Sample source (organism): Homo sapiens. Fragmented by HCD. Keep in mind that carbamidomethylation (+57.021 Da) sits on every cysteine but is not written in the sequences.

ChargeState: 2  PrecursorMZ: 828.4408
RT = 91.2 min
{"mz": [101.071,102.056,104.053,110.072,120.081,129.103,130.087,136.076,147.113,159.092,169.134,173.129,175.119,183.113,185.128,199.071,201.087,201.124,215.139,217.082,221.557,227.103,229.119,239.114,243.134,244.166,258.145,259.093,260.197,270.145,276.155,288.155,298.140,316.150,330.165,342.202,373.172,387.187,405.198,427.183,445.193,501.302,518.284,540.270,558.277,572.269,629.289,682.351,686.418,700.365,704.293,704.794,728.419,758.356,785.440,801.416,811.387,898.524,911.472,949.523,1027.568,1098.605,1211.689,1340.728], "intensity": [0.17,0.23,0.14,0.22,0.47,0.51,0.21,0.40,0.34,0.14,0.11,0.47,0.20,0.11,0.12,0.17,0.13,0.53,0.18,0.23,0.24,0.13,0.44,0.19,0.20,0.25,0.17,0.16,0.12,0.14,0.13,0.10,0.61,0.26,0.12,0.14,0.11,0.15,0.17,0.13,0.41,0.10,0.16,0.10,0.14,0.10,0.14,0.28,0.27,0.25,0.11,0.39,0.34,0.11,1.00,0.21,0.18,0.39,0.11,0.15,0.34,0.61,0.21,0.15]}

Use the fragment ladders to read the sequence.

Precursor m/z 828.4408, charge 2+, neutral mass 1654.867 Da.

y series (read from the C-terminus; start 19.018, water plus a proton):
y1 147.113: +128.095 = K
y2 276.155: +129.042 = E
y3 405.198: +129.043 = E
y4 518.284: +113.086 = L/I
y6 728.419: +210.135 = possibly L/I + P
y7 785.440: +57.021 = G
y8 898.524: +113.084 = L/I
y9 1027.568: +129.044 = E
y10 1098.605: +71.037 = A
y11 1211.689: +113.084 = L/I
y12 1340.728: +129.039 = E
From: last y ion; to: whole peptide (MH+); difference: 315.15 = unidentified residues

b series, read from the N-terminus, beginning at a proton (1.007):
b2 217.082: +216.075 = possibly D + T, or E + S
b3 316.150: +99.068 = V
b4 445.193: +129.043 = E
b5 558.277: +113.084 = L/I
b7 758.356: +200.079 = possibly A + E

Putting the steps together: {216.075}VELAELG{210.135}LEEK. This is not a full sequence. Any L could be I.

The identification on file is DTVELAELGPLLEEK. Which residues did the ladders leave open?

216.075 Da is DT, whose residues add up to 216.075.
210.135 Da is PL, whose residues add up to 210.137.
Whole peptide: calculated 1654.867 Da, measured 1654.867.

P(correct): 99%
Peak annotations:
mz,ion
102.06,immonium E
129.10,y1-H2O+
130.09,y1-NH3+
147.11,y1+
173.13,int. TV-CO
183.11,int. TV-H2O
185.13,int. LA
199.07,b2-H2O+
201.09,int. AE
201.12,int. TV
215.14,int. EL-CO
217.08,b2+
229.12,int. VE
243.13,int. EL
258.15,y2-H2O+
259.09,int. EE
276.16,y2+
288.16,a3+
298.14,b3-H2O+
316.15,b3+
330.17,int. TVE
342.20,int. VEL
387.19,y3-H2O+
405.20,y3+
427.18,b4-H2O+
445.19,b4+
518.28,y4+
540.27,b5-H2O+
558.28,b5+
728.42,y6+
758.36,b7+
785.44,y7+
898.52,y8+
1027.57,y9+
1098.61,y10+
1211.69,y11+
1340.73,y12+